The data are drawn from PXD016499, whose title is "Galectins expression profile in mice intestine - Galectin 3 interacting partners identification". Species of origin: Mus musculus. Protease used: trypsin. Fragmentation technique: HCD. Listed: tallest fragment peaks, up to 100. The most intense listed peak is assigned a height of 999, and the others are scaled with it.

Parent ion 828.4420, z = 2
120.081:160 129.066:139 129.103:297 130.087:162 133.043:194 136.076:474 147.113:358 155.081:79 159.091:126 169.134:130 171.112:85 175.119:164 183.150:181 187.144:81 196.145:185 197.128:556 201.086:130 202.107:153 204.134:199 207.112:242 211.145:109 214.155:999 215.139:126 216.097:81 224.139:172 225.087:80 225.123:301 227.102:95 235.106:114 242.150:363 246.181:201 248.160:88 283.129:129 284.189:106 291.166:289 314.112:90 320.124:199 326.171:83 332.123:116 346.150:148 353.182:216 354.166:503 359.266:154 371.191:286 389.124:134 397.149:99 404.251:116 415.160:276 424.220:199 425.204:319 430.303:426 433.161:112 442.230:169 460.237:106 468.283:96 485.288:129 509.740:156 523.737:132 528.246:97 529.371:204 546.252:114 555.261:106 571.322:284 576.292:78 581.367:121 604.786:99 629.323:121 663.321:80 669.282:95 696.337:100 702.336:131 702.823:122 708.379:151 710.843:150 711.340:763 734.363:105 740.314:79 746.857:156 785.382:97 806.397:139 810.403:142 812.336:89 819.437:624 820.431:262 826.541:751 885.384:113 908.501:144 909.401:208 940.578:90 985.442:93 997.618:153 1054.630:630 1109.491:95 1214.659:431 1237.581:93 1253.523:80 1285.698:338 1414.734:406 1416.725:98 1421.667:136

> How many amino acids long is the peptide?
Its length is 16 residues.

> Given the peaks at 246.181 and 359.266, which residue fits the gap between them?
The two peaks differ by 113.085; this matches leucine or isoleucine (L/I), residue mass 113.084.

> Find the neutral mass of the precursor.
M = (m/z − 1.00728) × 2 = 1654.869 Da.

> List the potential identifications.
QIEAC[Carbamidomethyl]GGNPSLVALVK (confidence 99%)

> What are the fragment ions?
129.103,y1-H2O
130.087,y1-NH3
133.043,imm(C(cam))
147.113,y1
171.112,internal-VA
201.086,internal-EA
214.155,a2
224.139,b2-H2O
225.123,b2-NH3
242.150,b2
246.181,y2
353.182,b3-H2O
354.166,b3-NH3
359.266,y3
371.191,b3
389.124,internal-C[Carbamidomethyl]GGN
424.220,b4-H2O
425.204,b4-NH3
430.303,y4
442.230,b4
468.283,internal-PSLVA
529.371,y5
581.367,internal-PSLVAL
812.336,b8-H2O
819.437,p-H2O^2
826.541,y8
940.578,y9
1054.630,y11
1214.659,y12
1285.698,y13
1414.734,y14

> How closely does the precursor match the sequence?
Calculation gives m/z 828.4429, hence an error of -1.1 ppm.